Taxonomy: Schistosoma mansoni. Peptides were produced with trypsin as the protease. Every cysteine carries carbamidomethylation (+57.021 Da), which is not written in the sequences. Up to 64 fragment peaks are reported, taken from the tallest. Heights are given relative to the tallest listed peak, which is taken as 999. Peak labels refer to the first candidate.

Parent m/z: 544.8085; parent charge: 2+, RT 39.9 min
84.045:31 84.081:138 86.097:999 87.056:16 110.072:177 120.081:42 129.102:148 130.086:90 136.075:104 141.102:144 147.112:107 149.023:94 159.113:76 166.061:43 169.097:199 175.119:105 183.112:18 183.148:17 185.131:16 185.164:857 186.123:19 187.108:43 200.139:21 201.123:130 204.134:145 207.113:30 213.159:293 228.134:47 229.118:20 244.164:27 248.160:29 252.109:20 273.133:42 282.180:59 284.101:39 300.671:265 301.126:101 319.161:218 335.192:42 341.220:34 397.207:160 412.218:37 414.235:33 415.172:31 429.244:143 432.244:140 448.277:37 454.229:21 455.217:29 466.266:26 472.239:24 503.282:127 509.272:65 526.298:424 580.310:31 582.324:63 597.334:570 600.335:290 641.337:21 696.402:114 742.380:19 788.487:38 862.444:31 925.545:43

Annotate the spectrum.
y1 +K = 147.112; y2 +T = 248.160; y3 +S = 335.192; y4 +L = 448.277; y7 +NLI = 788.487; y8 +H = 925.545; b2 +YH = 301.126; b3 +N = 415.172; b5 +LI = 641.337; y1-H2O = 129.102; y1-NH3 = 130.086; a2 = 273.133; int. NLI = 341.220; Imm-K-NH3 = 84.081; Imm-L/I = 86.097; Imm-N = 87.056; Imm-H = 110.072; Imm-Y = 136.075

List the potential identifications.
YHNLILSTK
Probability: 99%

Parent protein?
Syntaxin-12, putative (G4LZ54), residues 48 to 56.

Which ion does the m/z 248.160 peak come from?
m/z: 248.160 | Ion: y2 | Description: the last 2 residues (TK), charge 1+

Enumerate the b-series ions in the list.
b2, b3 and b5.

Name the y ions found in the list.
y1, y2, y3, y4, y7 and y8.